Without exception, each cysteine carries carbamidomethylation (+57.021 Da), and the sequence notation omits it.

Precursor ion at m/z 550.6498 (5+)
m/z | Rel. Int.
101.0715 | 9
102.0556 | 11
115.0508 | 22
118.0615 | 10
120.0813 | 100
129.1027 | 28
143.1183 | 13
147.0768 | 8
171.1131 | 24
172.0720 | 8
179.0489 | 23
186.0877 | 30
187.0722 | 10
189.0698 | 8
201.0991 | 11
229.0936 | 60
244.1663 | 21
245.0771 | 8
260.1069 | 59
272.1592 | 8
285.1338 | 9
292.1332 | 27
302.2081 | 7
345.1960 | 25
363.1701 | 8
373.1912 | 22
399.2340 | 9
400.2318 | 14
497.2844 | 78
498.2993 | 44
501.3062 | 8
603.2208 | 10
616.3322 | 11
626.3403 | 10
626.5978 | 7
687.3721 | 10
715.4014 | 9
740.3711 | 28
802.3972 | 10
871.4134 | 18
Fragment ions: 244.1663 = y2 +PK, 501.3062 = y4 +EK, 616.3322 = y5 +D, 687.3721 = y6 +A, 802.3972 = y7 +D, 399.2340 = b5, 498.2993 = b6 +V, 129.1027 = y1-H2O, 172.0720 = int GGG, 229.0936 = int GGGG, 102.0556 = imm(E), 120.0813 = imm(F)
ID: AKGAAVFGGGGGGGDDKDGEDEDADEKPK
Probability: 90%
PTMs: none
Monoisotopic mass: 2748.2111 Da
Mass error: +0.6 ppm

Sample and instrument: Taxonomy: Marchantia polymorpha. The protease here was trypsin. Acquisition: HCD on Q Exactive.